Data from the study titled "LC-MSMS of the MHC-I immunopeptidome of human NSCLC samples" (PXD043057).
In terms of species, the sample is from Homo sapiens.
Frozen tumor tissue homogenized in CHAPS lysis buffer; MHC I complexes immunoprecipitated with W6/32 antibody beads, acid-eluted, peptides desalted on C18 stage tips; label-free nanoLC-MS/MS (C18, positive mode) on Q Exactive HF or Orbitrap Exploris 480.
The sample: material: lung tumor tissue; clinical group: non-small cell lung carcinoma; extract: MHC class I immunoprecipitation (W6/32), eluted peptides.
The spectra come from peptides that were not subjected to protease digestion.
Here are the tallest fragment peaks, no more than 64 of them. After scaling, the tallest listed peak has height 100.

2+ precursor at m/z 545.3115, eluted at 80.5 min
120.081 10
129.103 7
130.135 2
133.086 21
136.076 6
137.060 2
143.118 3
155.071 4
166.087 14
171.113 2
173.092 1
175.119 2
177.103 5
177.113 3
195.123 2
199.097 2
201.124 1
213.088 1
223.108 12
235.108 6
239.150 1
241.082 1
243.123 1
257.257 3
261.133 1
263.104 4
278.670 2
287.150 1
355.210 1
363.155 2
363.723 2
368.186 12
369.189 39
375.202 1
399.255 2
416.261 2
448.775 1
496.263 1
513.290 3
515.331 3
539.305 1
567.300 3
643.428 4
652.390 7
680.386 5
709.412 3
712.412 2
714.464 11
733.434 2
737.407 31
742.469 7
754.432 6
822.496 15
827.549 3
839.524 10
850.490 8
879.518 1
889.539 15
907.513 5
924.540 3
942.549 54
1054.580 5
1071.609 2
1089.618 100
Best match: AERRALGIGF - 99%
PTMs: none; Intensity explained: 45%; Backbone bonds with an ion: 6 of 9; Neutral mass: 1088.608 Da
Assigned peaks:
m/z 166.087: y1+ +F
m/z 223.108: y2+ +G
m/z 733.434: y7+
m/z 889.539: y8+ +R
m/z 513.290: b4+
m/z 754.432: b7+ +ALG
m/z 924.540: b9+ +IG
m/z 375.202: y4-H2O+
m/z 496.263: b4-NH3+
m/z 567.300: b5-NH3+
m/z 680.386: b6-NH3+
m/z 737.407: b7-NH3+
m/z 850.490: b8-NH3+
m/z 907.513: b9-NH3+
m/z 173.092: a2+
m/z 1089.618: prec+
m/z 120.081: imm F